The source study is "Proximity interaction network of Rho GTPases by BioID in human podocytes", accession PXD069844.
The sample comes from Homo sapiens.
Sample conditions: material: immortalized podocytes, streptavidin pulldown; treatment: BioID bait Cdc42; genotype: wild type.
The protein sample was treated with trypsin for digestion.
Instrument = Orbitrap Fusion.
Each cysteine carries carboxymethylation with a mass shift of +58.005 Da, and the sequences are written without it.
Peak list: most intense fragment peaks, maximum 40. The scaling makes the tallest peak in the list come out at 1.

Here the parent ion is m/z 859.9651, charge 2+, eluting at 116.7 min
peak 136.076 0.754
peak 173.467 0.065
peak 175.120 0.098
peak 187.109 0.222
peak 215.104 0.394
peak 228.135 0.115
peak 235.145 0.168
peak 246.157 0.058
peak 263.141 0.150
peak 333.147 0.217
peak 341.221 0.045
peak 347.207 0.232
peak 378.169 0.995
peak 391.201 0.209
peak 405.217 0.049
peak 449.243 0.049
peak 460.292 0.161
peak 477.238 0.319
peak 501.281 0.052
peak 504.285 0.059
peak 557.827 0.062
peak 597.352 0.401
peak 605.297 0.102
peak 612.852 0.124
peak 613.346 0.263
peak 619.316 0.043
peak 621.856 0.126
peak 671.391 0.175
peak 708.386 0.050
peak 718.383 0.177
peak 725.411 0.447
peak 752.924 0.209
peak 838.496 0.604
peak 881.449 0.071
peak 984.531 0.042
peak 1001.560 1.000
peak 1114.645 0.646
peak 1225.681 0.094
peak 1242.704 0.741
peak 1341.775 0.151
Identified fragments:
  136.076 Imm-Y
  175.120 y1
  187.109 a2
  215.104 b2
  228.135 internal VQ
  235.145 internal VY-CO
  246.157 y2
  263.141 internal VY
  341.221 internal VQL
  347.207 y3
  378.169 b3
  391.201 internal YVQ
  405.217 internal QLY
  449.243 a4
  460.292 y4
  477.238 b4
  501.281 y8^2
  504.285 internal YVQL
  557.827 y9^2
  597.352 y5
  605.297 b5
  612.852 y10-H2O^2
  613.346 y10-NH3^2
  621.856 y10^2
  671.391 y11^2
  708.386 y6-NH3
  718.383 b6
  725.411 y6
  752.924 y12^2
  838.496 y7
  881.449 b7
  984.531 y8-NH3
  1001.560 y8
  1114.645 y9
  1225.681 y10-NH3
  1242.704 y10
  1341.775 y11
Likeliest peptide: DVYVQLYLQHLTAR (0.99)
Modifications: none | Chemical formula: C79H123N21O22 | Calculated monoisotopic mass: 1717.9152 Da | Bonds covered: 12 of 13 | Protein: Lamina-associated polypeptide 2, isoform alpha (TMPO, P42166) | Residues: 35-48 | Order taken from the database: D1-V2